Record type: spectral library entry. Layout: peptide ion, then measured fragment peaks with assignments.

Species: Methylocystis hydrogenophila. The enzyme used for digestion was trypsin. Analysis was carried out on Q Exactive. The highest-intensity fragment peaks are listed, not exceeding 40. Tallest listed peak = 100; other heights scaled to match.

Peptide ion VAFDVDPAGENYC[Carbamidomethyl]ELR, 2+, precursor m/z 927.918
| 136.0756 | 5 | [imm(Y)]
| 143.1178 | 5 | [a2]
| 171.1129 | 16 | [b2]
| 175.1190 | 5 | [y1]
| 215.1026 | 4 | [int. DV]
| 235.1442 | 10 |
| 263.1026 | 13 | [int. FD]
| 263.1383 | 5 |
| 288.2032 | 5 | [y2]
| 314.1710 | 4 |
| 318.1809 | 3 | [b3]
| 334.1400 | 11 | [int. AFD]
| 362.1717 | 4 | [int. FDV]
| 385.2069 | 4 |
| 405.2140 | 5 | [a4]
| 433.2078 | 25 | [b4]
| 477.1979 | 13 | [int. FDVD]
| 504.2822 | 7 | [a5]
| 532.2762 | 4 | [b5]
| 548.2363 | 6 |
| 577.2794 | 3 | [y4]
| 604.7717 | 16 | [y10^2+]
| 647.3039 | 6 | [b6]
| 740.3440 | 4 | [y5]
| 854.3818 | 8 | [y6]
| 889.4988 | 6 |
| 890.5019 | 8 |
| 896.4634 | 3 |
| 983.4234 | 4 | [y7]
| 989.5764 | 5 |
| 1040.4462 | 17 | [y8]
| 1060.6118 | 5 |
| 1111.4849 | 8 | [y9]
| 1208.5369 | 100 | [y10]
| 1246.6735 | 4 |
| 1247.6797 | 4 |
| 1323.5649 | 37 | [y11]
| 1422.6305 | 7 | [y12]
| 1462.7632 | 4 |
| 1537.6609 | 7 | [y13]
Match confidence: 0.99

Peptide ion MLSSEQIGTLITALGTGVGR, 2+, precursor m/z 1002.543
| 175.1190 | 5 | [y1]
| 187.1082 | 5 |
| 217.1372 | 11 | [a2]
| 230.1135 | 6 | [int. EQ-CO]
| 232.1403 | 7 | [y2]
| 245.1327 | 10 | [b2]
| 258.1089 | 4 | [int. EQ]
| 286.1033 | 4 |
| 300.1559 | 4 |
| 332.1629 | 6 | [b3]
| 345.1399 | 6 | [int. SEQ]
| 388.2305 | 7 | [y4]
| 432.1723 | 8 | [int. SSEQ]
| 486.3007 | 6 |
| 530.2282 | 5 | [b5-H2O]
| 545.2539 | 4 |
| 546.3001 | 22 | [y6]
| 548.2397 | 5 | [b5]
| 565.2652 | 4 |
| 658.2887 | 4 | [b6-H2O]
| 659.3842 | 13 | [y7]
| 676.2975 | 12 | [b6]
| 730.4227 | 12 | [y8]
| 789.3815 | 9 | [b7]
| 831.4669 | 37 | [y9]
| 929.4484 | 4 | [b9-H2O]
| 944.5538 | 30 | [y10]
| 1033.5636 | 5 |
| 1042.5270 | 4 | [b10-H2O]
| 1057.6376 | 20 | [y11]
| 1158.6882 | 17 | [y12]
| 1197.7028 | 7 | [y13-H2O]
| 1215.7057 | 100 | [y13]
| 1328.7898 | 31 | [y14]
| 1392.7222 | 4 |
| 1456.8491 | 15 | [y15]
| 1457.8339 | 9 |
| 1585.8942 | 5 | [y16]
| 1672.9275 | 4 | [y17]
| 1759.9615 | 6 | [y18]
Match confidence: 0.99